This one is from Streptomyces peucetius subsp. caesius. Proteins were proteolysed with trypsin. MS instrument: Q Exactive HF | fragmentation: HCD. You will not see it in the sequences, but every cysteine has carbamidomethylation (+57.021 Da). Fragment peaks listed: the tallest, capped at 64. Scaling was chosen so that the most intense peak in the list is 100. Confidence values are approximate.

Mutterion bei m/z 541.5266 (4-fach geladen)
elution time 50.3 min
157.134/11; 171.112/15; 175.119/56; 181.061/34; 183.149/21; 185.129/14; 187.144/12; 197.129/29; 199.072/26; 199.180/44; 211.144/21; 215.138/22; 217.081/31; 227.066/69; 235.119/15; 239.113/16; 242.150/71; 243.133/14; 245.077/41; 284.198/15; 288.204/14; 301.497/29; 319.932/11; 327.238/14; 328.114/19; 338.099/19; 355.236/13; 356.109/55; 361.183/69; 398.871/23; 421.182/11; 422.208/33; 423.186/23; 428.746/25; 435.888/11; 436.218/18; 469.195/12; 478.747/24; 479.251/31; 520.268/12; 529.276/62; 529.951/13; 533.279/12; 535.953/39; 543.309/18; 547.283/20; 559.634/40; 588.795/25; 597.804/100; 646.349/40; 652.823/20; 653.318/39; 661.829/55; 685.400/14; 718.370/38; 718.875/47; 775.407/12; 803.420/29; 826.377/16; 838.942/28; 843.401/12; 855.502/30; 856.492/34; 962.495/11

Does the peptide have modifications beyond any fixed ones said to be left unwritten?
No reportable modification.

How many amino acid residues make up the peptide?
19 residues in total.

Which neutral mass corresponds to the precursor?
2162.077 Da [(m/z − 1.00728) × 4].

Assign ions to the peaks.
- int. LA-CO, 157.134
- int. GL, 171.112
- y1, 175.119
- int. IP-CO, 183.149
- int. LA, 185.129
- int. TI-CO, 187.144
- int. TI-H2O, 197.129
- int. IP, 211.144
- int. TI, 215.138
- a2, 217.081
- b2-H2O, 227.066
- int. HT, 239.113
- int. LQ, 242.150
- int. EL, 243.133
- b2, 245.077
- int. GLL, 284.198
- int. LLQ, 355.236
- b3-H2O, 356.109
- y3, 361.183
- y10^3+, 398.871
- y7^2+, 422.208
- b4-H2O, 469.195
- y8^2+, 478.747
- y12^3+, 479.251
- y9-H2O^2+, 520.268
- y9^2+, 529.276
- y14^3+, 535.953
- y15^3+, 559.634
- y10-H2O^2+, 588.795
- y10^2+, 597.804
- y11-H2O^2+, 652.823
- y11-NH3^2+, 653.318
- y11^2+, 661.829
- y12^2+, 718.370
- y12^2+ 13C, 718.875
- y14^2+, 803.420
- y7-NH3, 826.377
- y15^2+, 838.942
- y7, 843.401

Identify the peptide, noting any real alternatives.
1) EDELAGLLQHTIPNRDGER 0.99

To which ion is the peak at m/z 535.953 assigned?
Peak at m/z 535.953, assigned y14^3+: the last 14 residues (GLLQHTIPNRDGER), charge 3+.